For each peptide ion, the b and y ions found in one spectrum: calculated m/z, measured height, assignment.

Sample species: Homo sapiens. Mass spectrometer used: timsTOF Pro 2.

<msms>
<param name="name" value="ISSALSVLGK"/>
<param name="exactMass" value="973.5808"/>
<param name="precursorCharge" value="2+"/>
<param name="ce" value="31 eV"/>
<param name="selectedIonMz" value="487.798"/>
<moz>861.504 774.472 687.440 616.403 503.319 416.287 359.193 317.218</moz>
<intensity>314 999 519 317 345 345 437 327</intensity>
<ion>"y9" "y8" "y7" "y6" "y5" "y4" "b4" "y3"</ion>
</msms>

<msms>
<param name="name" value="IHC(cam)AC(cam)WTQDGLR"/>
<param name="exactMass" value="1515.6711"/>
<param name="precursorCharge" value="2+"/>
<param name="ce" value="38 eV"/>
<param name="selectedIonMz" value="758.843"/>
<moz>1266.535 1035.468 875.437 828.328 689.358 588.310 411.181</moz>
<intensity>292 497 421 573 683 695 999</intensity>
<ion>"y10" "y8" "y7" "b6" "y6" "y5" "b3"</ion>
</msms>

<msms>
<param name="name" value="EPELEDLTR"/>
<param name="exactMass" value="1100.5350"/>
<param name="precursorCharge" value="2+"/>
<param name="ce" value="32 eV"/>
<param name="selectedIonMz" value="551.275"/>
<moz>972.500 875.447 746.404 633.320 598.272 504.278 469.229 389.251 276.167 227.103</moz>
<intensity>47 279 315 999 111 704 56 224 115 188</intensity>
<ion>"y8" "y7" "y6" "y5" "b5" "y4" "b4" "y3" "y2" "b2"</ion>
</msms>

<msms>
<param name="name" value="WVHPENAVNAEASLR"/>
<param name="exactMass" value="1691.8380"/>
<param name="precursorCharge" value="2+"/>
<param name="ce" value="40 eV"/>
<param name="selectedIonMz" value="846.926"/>
<moz>1407.698 1270.639 1044.543 933.458 930.500 859.463 763.352 760.395 646.352 575.315 423.214</moz>
<intensity>707 320 746 253 645 404 629 370 505 735 999</intensity>
<ion>"y13" "y12" "y10" "b8" "y9" "y8" "b6" "y7" "y6" "y5" "b3"</ion>
</msms>

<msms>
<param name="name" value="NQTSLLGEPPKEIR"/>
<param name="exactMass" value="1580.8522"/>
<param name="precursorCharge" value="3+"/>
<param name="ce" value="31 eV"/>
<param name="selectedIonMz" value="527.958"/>
<moz>1038.594 925.510 868.489 739.446 670.383 642.393 619.859 576.343 545.341 544.273 519.801 463.259 417.246 370.227 344.156 288.203 243.109</moz>
<intensity>181 482 310 999 306 999 388 296 247 341 679 346 357 428 235 301 383</intensity>
<ion>"y9" "y8" "y7" "y6" "y12++" "y5" "y11++" "y10++" "y4" "b5" "y9++" "y8++" "y3" "y6++" "b3" "y2" "b2"</ion>
</msms>

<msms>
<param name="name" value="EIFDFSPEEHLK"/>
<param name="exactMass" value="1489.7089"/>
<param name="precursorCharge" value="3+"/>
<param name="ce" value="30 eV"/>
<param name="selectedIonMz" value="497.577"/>
<moz>1101.521 986.494 839.426 752.394 655.341 652.298 526.298 505.229 493.751 420.217 397.256 376.701</moz>
<intensity>64 271 234 921 430 384 430 569 344 491 309 999</intensity>
<ion>"y9" "y8" "y7" "y6" "y5" "b5" "y4" "b4" "y8++" "y7++" "y3" "y6++"</ion>
</msms>

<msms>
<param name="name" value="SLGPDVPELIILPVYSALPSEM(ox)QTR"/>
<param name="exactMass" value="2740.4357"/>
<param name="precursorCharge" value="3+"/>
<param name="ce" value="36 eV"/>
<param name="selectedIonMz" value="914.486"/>
<moz>1298.604 1247.725 1135.541 1134.641 1048.509 1021.556 977.472 908.472 864.388 860.951 804.409 767.335 747.867 680.303 569.293 470.225 432.698 404.225</moz>
<intensity>377 669 406 258 419 364 292 216 965 994 855 656 770 516 516 999 969 504</intensity>
<ion>"y11" "b12" "y10" "b11" "y9" "b10" "y8" "b9" "y7" "y15++" "y14++" "y6" "y13++" "y5" "b6" "b5" "y7++" "y3"</ion>
</msms>

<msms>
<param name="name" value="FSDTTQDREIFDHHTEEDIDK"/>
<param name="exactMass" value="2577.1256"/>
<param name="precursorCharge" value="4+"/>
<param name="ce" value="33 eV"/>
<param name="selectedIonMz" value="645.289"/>
<moz>1172.520 1123.501 986.443 849.384 814.365 748.336 619.768 619.293 597.275 562.254 493.725 490.251 451.182 375.224 350.135 262.140</moz>
<intensity>369 278 278 474 203 356 406 278 552 999 335 450 630 481 34 356</intensity>
<ion>"y19++" "y9" "y8" "y7" "y13++" "y6" "y10++" "y5" "b10++" "y9++" "y8++" "y4" "b4" "y3" "b3" "y2"</ion>
</msms>

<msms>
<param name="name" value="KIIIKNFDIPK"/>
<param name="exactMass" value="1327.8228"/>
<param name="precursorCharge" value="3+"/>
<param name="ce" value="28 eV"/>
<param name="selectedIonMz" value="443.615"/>
<moz>1087.651 974.567 972.588 861.483 857.561 733.388 619.345 600.871 596.449 544.329 487.787 486.797 472.277 468.354 357.250 355.270 310.176 244.166</moz>
<intensity>144 691 213 285 308 780 279 426 412 400 475 999 699 544 440 521 541 518</intensity>
<ion>"y9" "y8" "b8" "y7" "b7" "y6" "y5" "y10++" "b5" "y9++" "y8++" "b8++" "y4" "b4" "y3" "b3" "y5++" "y2"</ion>
</msms>

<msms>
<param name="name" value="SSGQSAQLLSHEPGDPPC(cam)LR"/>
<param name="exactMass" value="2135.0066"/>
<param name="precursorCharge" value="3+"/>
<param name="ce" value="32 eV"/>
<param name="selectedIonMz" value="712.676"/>
<moz>1494.682 1225.581 1177.542 1096.538 1040.483 981.479 981.455 959.479 952.968 911.440 888.939 872.447 845.422 814.388 809.904 759.363 757.366 747.845 745.875 690.331 689.333 646.279 642.339 632.791 613.294 589.275 548.773 545.286 518.221 456.224 447.183 360.151 321.673</moz>
<intensity>66 150 78 79 131 168 218 137 156 127 181 307 281 152 140 157 158 198 163 216 288 115 999 175 197 100 38 103 155 115 323 229 237</intensity>
<ion>"b15" "b12" "y10" "b11" "y9" "y18++" "b19++" "b10" "y17++" "y8" "y16++" "b9" "y15++" "y7" "y14++" "b8" "y6" "b15++" "y13++" "b14++" "y12++" "b7" "y5" "y11++" "b12++" "y10++" "b11++" "y4" "b6" "y8++" "b5" "b4" "y5++"</ion>
</msms>

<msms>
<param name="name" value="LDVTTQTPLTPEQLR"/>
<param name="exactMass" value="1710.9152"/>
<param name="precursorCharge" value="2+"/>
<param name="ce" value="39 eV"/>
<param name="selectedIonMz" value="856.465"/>
<moz>1283.695 1070.573 1054.589 953.541 856.489 856.441 759.388 743.405 642.357 530.282 429.234 416.262</moz>
<intensity>332 487 418 999 519 553 512 256 657 560 239 487</intensity>
<ion>"y11" "b10" "y9" "y8" "y7" "b8" "b7" "y6" "y5" "b5" "b4" "y3"</ion>
</msms>

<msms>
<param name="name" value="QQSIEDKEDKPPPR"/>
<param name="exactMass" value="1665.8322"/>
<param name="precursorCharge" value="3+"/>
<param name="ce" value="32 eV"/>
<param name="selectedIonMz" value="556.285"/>
<moz>1210.606 1073.475 709.399 705.865 662.349 605.807 594.372 466.277 415.206 369.224 272.172</moz>
<intensity>295 579 495 999 615 874 679 515 455 794 315</intensity>
<ion>"y10" "b9" "y6" "y12++" "y11++" "y10++" "y5" "y4" "b7++" "y3" "y2"</ion>
</msms>